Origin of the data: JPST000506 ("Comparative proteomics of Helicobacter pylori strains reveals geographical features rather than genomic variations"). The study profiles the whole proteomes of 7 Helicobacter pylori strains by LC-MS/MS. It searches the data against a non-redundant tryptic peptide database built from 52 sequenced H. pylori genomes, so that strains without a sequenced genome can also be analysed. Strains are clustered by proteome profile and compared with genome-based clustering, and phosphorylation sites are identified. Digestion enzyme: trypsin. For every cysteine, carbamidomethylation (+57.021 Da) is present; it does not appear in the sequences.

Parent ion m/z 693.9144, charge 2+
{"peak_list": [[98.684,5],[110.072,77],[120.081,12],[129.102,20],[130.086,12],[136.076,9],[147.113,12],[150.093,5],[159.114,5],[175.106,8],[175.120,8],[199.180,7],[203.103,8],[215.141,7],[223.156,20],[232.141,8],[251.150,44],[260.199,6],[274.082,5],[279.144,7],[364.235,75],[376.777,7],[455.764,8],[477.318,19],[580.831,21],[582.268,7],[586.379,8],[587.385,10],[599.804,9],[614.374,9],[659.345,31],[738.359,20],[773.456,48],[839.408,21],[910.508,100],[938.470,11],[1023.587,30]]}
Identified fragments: 175.120 = y1 +R | 587.385 = y5 | 773.456 = y7 +GE | 910.508 = y8 +H | 455.764 = y8^2+ | 1023.587 = y9 +L | 580.831 = y10^2+ +H | 364.235 = b3 +ILH | 477.318 = b4 +L | 614.374 = b5 +H | 199.180 = a2 | 586.379 = a5 | 223.156 = int(LH-28) | 251.150 = int(LH) | 110.072 = immonium H
Match: ILHLHGELLSVR
Probability correct: 99%
Calculated mass: 1385.8143 Da; Error: -0.1 ppm; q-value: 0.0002